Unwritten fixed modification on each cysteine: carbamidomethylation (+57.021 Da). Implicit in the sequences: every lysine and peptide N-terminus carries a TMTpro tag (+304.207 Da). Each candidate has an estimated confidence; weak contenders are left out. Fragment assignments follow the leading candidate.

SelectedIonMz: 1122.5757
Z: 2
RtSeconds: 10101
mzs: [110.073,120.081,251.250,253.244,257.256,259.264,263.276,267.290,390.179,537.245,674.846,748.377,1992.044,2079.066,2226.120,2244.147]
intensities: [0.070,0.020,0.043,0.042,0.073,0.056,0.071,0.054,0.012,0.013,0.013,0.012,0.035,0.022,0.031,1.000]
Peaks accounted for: Imm-H (110.073), Imm-F (120.081), y3 (390.179), y4 (537.245), b15 (1992.044), b16 (2079.066), precursor (2244.147)
Plausible peptides:
#1 LADQCTGLQGFLVFHSF (confidence 0.90)
Elemental formula: C97[13C]7H155N23[15N]2O28S; Monoisotopic mass: 2243.1370 Da; Matched intensity: 75%; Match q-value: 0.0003; Measured neutral mass: 2243.137 Da; Peptide ends: one end was not made by the enzyme

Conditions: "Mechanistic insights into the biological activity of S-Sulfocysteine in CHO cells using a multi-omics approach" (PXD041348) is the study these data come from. Species of origin: Cricetulus griseus. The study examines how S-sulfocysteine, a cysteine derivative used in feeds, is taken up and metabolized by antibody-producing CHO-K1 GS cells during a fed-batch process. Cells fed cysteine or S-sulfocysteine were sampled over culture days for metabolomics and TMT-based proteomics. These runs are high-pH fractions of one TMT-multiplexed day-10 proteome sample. The sample was digested using trypsin. Acquisition was done on timsTOF Pro.